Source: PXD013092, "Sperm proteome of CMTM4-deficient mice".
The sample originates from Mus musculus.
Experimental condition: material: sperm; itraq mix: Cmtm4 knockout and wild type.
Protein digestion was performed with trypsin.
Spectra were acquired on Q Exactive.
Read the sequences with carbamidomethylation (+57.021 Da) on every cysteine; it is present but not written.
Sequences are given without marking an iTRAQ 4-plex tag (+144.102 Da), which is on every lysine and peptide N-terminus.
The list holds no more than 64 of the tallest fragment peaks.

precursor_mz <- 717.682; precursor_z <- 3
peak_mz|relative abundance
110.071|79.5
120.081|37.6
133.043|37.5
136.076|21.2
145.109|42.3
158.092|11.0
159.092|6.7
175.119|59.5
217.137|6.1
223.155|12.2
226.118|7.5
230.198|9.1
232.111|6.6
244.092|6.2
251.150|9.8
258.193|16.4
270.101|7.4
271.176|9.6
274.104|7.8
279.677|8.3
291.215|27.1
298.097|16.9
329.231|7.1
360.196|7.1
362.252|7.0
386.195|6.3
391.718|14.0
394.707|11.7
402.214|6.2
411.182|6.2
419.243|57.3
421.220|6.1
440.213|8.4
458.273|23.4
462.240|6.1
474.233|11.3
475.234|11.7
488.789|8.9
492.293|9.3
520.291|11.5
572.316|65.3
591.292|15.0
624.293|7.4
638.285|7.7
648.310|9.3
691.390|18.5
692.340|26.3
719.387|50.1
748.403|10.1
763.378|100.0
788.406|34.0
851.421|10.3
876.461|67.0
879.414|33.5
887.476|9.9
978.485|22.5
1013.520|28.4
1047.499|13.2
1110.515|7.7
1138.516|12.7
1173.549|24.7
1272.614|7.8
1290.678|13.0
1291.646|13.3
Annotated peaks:
ion	m/z
y7	763.378
imm. H	110.071
y8	876.461
b4	572.316
y1	175.119
y3	419.243
b5	719.387
whole tag	145.109
imm. F	120.081
imm. C(cam)	133.043
b6	879.414
y9	1013.520
y6	692.340
y10	1173.549
b3	458.273
b7	978.485
a5	691.390
internal CH	298.097
b1	258.193
y5	591.292
b8	1138.516
internal HL-28	223.155
y1-17	158.092
a6	851.421
internal HL	251.150
y2-17	271.176
a1	230.198
y11	1272.614
internal TGD	274.104
b9^2	638.285
a8	1110.515
internal CH-28	270.101
b2	329.231
y3-17	402.214
internal EN	244.092
internal CHL	411.182
Best match: LAENFCVCHLATGDMLR 99%
Monoisotopic mass: 2150.0193 Da; Bond coverage: 14 of 16; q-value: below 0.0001; Organism: Mus musculus; Precursor neutral mass: 2150.024 Da; Residues whose order the peaks leave open: G13-D14, M15-L16